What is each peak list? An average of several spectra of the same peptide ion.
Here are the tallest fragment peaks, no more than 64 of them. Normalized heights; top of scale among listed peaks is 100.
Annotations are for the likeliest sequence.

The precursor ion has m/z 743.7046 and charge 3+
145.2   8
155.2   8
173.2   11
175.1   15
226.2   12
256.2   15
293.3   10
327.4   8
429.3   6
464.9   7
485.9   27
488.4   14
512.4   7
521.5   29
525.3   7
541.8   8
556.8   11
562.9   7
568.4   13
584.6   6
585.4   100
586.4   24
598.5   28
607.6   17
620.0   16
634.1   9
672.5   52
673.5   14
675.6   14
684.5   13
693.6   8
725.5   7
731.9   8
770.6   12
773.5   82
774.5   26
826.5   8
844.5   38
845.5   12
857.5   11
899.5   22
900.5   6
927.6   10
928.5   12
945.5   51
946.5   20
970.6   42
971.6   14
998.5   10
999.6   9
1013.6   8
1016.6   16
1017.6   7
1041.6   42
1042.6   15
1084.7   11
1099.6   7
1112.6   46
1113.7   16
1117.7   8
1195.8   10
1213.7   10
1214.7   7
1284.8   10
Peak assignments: 175.1 y1; 293.3 y5^2; 485.9 b8^2; 488.4 y4; 512.4 b4; 521.5 b9^2; 556.8 b10^2; 568.4 y5-NH3; 585.4 y5; 586.4 y5 13C; 598.5 b11-H2O^2; 607.6 b11^2; 634.1 b12-H2O^2; 672.5 y6; 673.5 y6 13C; 684.5 b13-H2O^2; 693.6 b13^2; 770.6 b6 or b15-H2O^2; 773.5 y7; 774.5 y7 13C; 826.5 y8-H2O; 844.5 y8; 845.5 y8 13C; 899.5 b7; 900.5 b7 13C; 927.6 y9-H2O; 928.5 y9-NH3; 945.5 y9; 946.5 y9 13C; 970.6 b8; 971.6 b8 13C; 1013.6 a9; 1016.6 y10; 1017.6 y10 13C; 1041.6 b9; 1042.6 b9 13C; 1099.6 y11-H2O; 1112.6 b10; 1113.7 b10 13C; 1117.7 y11; 1213.7 b11; 1214.7 b11 13C; 1284.8 b12
ID: ILREEEEAAATATATSPPSER
Confidence: near certain
Other candidates: none
Mods: none
Elemental formula: C92H153N27O37
Theoretical neutral mass: 2228.0921 Da
Share of listed intensity explained: 82%
Bonds covered: 13 of 20
Order not fixed by the main ion series: I1-E4, P18-E20

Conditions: The biological material was derived from Zea mays. Spectra were acquired by HCD fragmentation. Expect fragment mass errors of up to 0.5 m/z.